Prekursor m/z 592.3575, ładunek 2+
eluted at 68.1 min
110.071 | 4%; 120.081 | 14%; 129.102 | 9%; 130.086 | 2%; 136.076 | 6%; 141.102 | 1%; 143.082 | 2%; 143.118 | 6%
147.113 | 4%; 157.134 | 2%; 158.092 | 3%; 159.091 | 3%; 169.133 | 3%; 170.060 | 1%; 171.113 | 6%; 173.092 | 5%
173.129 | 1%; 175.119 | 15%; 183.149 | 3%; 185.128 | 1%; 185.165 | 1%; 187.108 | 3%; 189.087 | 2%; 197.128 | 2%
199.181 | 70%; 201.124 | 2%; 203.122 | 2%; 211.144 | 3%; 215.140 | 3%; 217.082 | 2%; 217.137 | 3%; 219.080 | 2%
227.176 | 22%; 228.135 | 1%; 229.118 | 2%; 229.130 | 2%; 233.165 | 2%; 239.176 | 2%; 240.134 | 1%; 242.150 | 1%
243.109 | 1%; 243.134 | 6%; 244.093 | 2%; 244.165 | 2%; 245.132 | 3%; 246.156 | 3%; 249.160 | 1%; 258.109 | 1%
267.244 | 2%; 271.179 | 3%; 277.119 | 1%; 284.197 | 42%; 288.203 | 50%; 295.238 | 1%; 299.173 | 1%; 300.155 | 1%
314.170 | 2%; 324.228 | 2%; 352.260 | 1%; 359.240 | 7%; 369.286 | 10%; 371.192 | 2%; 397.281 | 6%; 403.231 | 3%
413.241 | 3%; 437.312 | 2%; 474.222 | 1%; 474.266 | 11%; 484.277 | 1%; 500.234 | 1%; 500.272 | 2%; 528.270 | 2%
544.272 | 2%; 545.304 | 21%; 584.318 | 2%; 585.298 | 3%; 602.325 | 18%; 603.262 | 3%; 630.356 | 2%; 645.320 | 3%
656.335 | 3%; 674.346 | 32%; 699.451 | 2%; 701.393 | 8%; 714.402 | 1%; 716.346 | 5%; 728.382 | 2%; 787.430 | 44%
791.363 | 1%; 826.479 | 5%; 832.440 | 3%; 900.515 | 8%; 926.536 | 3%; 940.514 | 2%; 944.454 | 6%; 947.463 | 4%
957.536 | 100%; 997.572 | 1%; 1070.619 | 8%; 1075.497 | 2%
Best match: IIGLLEAADLR
Certainty: 99%
Not ruled out: none
Chemical formula: C53H94N14O16
Matched intensity: 71%
Backbone bonds with an ion: 10 of 10
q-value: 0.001
Neutral mass: 1182.700 Da
Order not shown by the fragments: none
Peak labels:
| m/z | ion |
|---|---|
| 143.082 | internal-AA |
| 143.118 | internal-IG-CO |
| 158.092 | y1-NH3 |
| 171.113 | internal-IG |
| 175.119 | y1 |
| 199.181 | a2 |
| 201.124 | internal-DL-CO |
| 215.140 | internal-LE-CO |
| 227.176 | b2 |
| 229.118 | internal-DL |
| 243.134 | internal-LE |
| 258.109 | internal-AAD |
| 271.179 | y2-NH3 |
| 284.197 | b3 |
| 288.203 | y2 |
| 300.155 | internal-ADL |
| 314.170 | internal-LEA |
| 369.286 | a4 |
| 371.192 | internal-AADL |
| 397.281 | b4 |
| 403.231 | y3 |
| 413.241 | internal-GLLE |
| 474.266 | y4 |
| 545.304 | y5 |
| 656.335 | y6-H2O |
| 674.346 | y6 |
| 787.430 | y7 |
| 900.515 | y8 |
| 940.514 | y9-NH3 |
| 957.536 | y9 |
| 1070.619 | y10 |
Probable second peptide in the scan: SEKEELLDMVQDIAR, 3+, precursor 592.63. Ions: b2 217.082, y2 246.156, y3 359.240, b4 474.222, y5 602.325, b5 603.262, y6 701.393, b6 716.346, y7 832.440, b8 944.454, y8 947.463, b9 1075.497

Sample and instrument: The protease used was trypsin. The peptide ions were fragmented by HCD; the mass spectrometer was Orbitrap Exploris 480.